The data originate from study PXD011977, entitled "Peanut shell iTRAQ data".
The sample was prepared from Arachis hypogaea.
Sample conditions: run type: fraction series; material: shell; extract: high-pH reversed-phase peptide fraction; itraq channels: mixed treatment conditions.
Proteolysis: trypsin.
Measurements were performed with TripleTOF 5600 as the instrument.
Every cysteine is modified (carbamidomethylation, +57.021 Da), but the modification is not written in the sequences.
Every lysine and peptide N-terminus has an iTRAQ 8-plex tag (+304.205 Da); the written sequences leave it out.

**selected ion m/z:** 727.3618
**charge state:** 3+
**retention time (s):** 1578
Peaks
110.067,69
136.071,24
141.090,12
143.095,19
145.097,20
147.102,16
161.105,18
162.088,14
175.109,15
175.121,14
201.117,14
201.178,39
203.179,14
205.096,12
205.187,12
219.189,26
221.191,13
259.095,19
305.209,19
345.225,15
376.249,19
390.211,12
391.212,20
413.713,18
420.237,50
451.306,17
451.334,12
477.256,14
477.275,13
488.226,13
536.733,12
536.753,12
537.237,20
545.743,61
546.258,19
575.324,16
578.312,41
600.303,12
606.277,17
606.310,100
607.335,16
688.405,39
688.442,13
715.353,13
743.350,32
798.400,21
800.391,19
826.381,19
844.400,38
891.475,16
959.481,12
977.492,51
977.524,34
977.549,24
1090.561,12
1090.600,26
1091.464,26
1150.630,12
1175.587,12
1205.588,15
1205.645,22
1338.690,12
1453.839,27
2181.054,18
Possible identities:
1. DGEHTMDISSDLTELGR | 99%
Modifications: only the fixed ones
Formula: C82[13C]7H146N25[15N]O35S
Theoretical neutral mass: 2179.0370 Da
Intensity explained: 37%
Backbone bonds with an ion: 12 of 16
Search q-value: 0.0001
Residues the ladder does not order: S9-D11, T13-E14, L15-G16
Matched peaks: 175.121 (y1), 345.225 (y3), 420.237 (b1), 477.256 (b2), 488.226 (b6++), 536.733 (b7-H2O++), 545.743 (b7++), 575.324 (y5), 578.312 (a3), 606.310 (b3), 688.405 (y6), 743.350 (b4), 844.400 (b5), 959.481 (y9-H2O), 977.492 (y9), 1090.561 (y10), 1205.588 (y11)